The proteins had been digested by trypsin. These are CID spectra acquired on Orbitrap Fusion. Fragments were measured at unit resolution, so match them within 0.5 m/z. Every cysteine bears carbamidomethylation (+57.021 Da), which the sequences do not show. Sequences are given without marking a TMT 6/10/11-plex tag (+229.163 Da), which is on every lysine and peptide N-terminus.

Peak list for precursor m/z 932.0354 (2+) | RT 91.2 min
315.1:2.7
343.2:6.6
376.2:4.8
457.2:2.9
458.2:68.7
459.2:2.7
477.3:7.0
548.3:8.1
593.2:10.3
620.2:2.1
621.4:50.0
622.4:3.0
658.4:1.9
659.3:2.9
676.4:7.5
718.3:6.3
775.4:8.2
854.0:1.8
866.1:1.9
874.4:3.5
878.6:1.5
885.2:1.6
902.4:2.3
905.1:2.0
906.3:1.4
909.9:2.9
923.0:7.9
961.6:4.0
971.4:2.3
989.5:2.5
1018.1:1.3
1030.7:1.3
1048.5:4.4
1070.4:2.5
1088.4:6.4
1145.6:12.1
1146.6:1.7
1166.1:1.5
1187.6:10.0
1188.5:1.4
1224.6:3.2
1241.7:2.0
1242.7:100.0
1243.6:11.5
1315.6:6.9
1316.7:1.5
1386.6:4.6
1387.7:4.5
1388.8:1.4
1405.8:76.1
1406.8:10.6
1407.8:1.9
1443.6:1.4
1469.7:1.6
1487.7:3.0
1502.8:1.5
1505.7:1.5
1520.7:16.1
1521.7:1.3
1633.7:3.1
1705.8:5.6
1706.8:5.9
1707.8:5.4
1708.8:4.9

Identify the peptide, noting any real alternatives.
IDYPPSSVVQATK 0.99

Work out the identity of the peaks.
m/z 315.1: a1
m/z 343.2: b1
m/z 376.2: y1
m/z 458.2: b2
m/z 477.3: y2
m/z 548.3: y3
m/z 593.2: a3
m/z 621.4: b3
m/z 622.4: b3 13C
m/z 659.3: y4-NH3
m/z 676.4: y4
m/z 718.3: b4
m/z 775.4: y5
m/z 902.4: b6
m/z 923.0: precursor-H2O++
m/z 961.6: y7
m/z 971.4: b7-H2O
m/z 989.5: b7
m/z 1048.5: y8
m/z 1070.4: b8-H2O
m/z 1088.4: b8
m/z 1145.6: y9
m/z 1146.6: y9 13C
m/z 1187.6: b9
m/z 1188.5: b9 13C
m/z 1224.6: y10-H2O
m/z 1242.7: y10
m/z 1243.6: y10 13C
m/z 1315.6: b10
m/z 1316.7: b10 13C
m/z 1386.6: b11
m/z 1405.8: y11
m/z 1406.8: y11 13C
m/z 1469.7: b12-H2O
m/z 1487.7: b12
m/z 1502.8: y12-H2O
m/z 1520.7: y12
m/z 1521.7: y12 13C

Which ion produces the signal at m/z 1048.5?
Ion: y8. m/z: 1048.5. Corresponds to the last 8 residues (SSVVQATK), charge 1+.

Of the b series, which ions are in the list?
b1, b2, b3, b4, b6, b7, b8, b9, b10, b11 and b12.

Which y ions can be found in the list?
y1, y2, y3, y4, y5, y7, y8, y9, y10, y11 and y12.

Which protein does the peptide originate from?
Inter-alpha-trypsin inhibitor heavy chain H5 (ITIH5, Q86UX2), residues 488 to 500.